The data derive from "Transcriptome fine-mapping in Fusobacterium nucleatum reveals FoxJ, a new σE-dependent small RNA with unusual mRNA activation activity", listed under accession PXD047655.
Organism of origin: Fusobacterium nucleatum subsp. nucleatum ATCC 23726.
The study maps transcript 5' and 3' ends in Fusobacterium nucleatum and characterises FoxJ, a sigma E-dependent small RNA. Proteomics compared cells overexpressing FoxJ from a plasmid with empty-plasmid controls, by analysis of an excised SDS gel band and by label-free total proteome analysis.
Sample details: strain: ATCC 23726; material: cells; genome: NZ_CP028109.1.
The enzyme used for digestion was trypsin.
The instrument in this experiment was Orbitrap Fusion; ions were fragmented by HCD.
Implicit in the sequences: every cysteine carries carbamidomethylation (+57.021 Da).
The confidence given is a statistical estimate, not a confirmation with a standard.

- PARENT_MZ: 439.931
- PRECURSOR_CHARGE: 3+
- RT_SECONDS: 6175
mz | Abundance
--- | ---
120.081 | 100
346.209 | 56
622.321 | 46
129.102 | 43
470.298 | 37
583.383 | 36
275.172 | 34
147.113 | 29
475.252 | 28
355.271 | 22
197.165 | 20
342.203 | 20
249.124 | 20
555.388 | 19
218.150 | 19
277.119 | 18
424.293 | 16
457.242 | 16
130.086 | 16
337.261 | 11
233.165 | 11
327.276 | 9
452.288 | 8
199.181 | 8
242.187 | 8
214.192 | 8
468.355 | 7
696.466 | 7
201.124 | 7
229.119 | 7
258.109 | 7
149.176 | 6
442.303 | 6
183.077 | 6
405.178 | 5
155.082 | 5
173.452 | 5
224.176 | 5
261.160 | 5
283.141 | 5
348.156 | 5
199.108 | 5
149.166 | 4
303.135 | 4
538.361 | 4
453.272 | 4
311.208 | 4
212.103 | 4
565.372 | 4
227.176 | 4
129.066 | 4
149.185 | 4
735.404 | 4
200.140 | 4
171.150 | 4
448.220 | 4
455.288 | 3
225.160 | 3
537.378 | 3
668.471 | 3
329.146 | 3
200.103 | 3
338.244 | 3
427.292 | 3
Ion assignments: 147.113 [y1 +K], 218.150 [y2 +A], 275.172 [y3 +G], 346.209 [y4 +A], 475.252 [y5 +E], 622.321 [y6 +F], 735.404 [y7 +L], 242.187 [b2 +KL], 355.271 [b3 +I], 470.298 [b4 +D], 583.383 [b5 +I], 696.466 [b6 +L], 129.102 [y1-H2O], 130.086 [y1-NH3], 200.140 [y2-H2O], 201.124 [y2-NH3], 457.242 [y5-H2O], 224.176 [b2-H2O], 225.160 [b2-NH3], 337.261 [b3-H2O], 338.244 [b3-NH3], 452.288 [b4-H2O], 453.272 [b4-NH3], 565.372 [b5-H2O], 214.192 [a2], 327.276 [a3], 442.303 [a4], 555.388 [a5], 668.471 [a6], 129.066 [internal AG], 199.181 [internal LI-CO], 200.103 [internal AGA], 227.176 [internal LI], 229.119 [internal ID], 233.165 [internal LF-CO], 249.124 [internal FE-CO], 258.109 [internal EAG], 261.160 [internal LF], 277.119 [internal FE], 329.146 [internal EAGA], 342.203 [internal LID], 348.156 [internal FEA], 405.178 [internal FEAG], 455.288 [internal LIDI], 120.081 [F immonium]
Rank 1: KLIDILFEAGAK - confident, 99%
Modified residues: none
Theoretical neutral mass: 1316.7704 Da
Intensity explained: 86%
Bonds covered: 10 of 11
Neutral mass: 1316.771 Da